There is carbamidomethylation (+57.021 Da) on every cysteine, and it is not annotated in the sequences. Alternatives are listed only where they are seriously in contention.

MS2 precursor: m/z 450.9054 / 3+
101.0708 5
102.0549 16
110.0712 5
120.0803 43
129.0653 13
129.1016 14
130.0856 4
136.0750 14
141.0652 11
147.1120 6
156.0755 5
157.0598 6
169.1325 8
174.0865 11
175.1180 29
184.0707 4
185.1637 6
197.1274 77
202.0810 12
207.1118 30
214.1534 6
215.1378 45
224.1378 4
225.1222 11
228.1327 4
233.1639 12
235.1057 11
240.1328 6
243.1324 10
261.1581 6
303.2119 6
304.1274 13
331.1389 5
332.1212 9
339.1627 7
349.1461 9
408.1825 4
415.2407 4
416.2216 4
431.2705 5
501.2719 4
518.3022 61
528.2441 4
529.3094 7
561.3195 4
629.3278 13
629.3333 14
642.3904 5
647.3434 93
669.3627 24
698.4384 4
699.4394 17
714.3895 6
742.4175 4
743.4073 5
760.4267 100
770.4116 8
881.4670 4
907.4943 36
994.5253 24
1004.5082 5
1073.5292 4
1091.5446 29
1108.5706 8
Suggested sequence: ELNSFLESQKR (0.99)
Molecular formula: C58H95N17O20
Monoisotopic mass: 1349.6939 Da
Matched intensity: 67%
Cleavages seen: 9 of 10
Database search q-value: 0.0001
From protein: Serine/threonine-protein kinase TAO1 (TAOK1, Q7L7X3)
Location: 547-557
Observed mass: 1349.694 Da
Residues the ladder does not order: E1-L2
Interpreted peaks: 101.0708 = imm. Q; 102.0549 = a1; 120.0803 = imm. F; 174.0865 = internal-NS-CO; 175.1180 = y1; 184.0707 = internal-NS-H2O; 202.0810 = internal-NS; 207.1118 = internal-SF-CO; 215.1378 = a2; 225.1222 = b2-H2O; 228.1327 = internal-LN; 233.1639 = internal-FL-CO; 235.1057 = internal-SF; 243.1324 = b2; 261.1581 = internal-FL; 303.2119 = y2; 331.1389 = internal-NSF-H2O; 339.1627 = b3-H2O; 349.1461 = internal-NSF; 431.2705 = y3; 501.2719 = y4-NH3; 518.3022 = y4; 629.3333 = y5-H2O; 647.3434 = y5; 742.4175 = y6-H2O; 743.4073 = y6-NH3; 760.4267 = y6; 907.4943 = y7; 994.5253 = y8; 1091.5446 = y9-NH3; 1108.5706 = y9

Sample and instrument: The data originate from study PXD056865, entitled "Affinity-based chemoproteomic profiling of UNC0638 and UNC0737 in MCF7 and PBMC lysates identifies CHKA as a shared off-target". Source organism: Homo sapiens. Digestion enzyme: trypsin. Data acquired on Q Exactive. Where isotope peaks gave a fragment's charge, it was converted to its singly charged m/z.